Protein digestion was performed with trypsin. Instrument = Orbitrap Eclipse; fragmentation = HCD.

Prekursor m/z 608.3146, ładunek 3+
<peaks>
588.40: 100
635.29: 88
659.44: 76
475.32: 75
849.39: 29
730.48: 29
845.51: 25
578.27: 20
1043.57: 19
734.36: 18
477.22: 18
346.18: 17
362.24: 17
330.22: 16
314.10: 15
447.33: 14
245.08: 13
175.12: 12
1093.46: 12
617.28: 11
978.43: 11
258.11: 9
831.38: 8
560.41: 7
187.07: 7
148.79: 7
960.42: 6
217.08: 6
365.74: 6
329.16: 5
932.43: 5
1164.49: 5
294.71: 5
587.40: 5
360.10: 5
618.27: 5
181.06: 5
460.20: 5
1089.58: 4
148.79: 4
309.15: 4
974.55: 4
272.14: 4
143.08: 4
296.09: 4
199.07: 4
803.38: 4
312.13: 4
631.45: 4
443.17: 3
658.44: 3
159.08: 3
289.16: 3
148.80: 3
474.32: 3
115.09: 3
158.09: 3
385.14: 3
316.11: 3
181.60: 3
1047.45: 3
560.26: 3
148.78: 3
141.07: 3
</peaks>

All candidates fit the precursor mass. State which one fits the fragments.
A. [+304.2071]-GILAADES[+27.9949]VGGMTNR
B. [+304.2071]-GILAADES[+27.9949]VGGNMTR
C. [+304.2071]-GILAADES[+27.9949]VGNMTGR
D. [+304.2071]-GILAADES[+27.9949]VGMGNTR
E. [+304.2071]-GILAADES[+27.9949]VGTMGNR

E, peptide [+304.2071]-GILAADES[+27.9949]VGTMGNR.

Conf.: 0.90
Matched peaks: 588.40 = b3; 635.29 = y6; 659.44 = b4; 475.32 = b2; 849.39 = y8; 730.48 = b5; 845.51 = b6; 578.27 = y5; 734.36 = y7; 477.22 = y4; 346.18 = y3; 362.24 = b1; 447.33 = a2; 245.08 = DE internal; 175.12 = y1; 1093.46 = y10; 617.28 = y6-H2O; 978.43 = y9; 258.11 = AAD internal; 831.38 = y8-H2O; 560.41 = a3; 187.07 = AD internal; 960.42 = y9-H2O; 217.08 = DE-CO internal; 329.16 = y3-NH3; 1164.49 = y11; 360.10 = DES[+27.9949] internal; 618.27 = y12++; 460.20 = y4-NH3; 1089.58 = b8; 309.15 = y6-H2O++; 974.55 = b7; 272.14 = y2-NH3; 143.08 = AA internal; 631.45 = a4; 159.08 = GT internal; 289.16 = y2; 115.09 = AA-CO internal; 158.09 = y1-NH3; 316.11 = ADE internal; 560.26 = y5-H2O; 141.07 = GT-H2O internal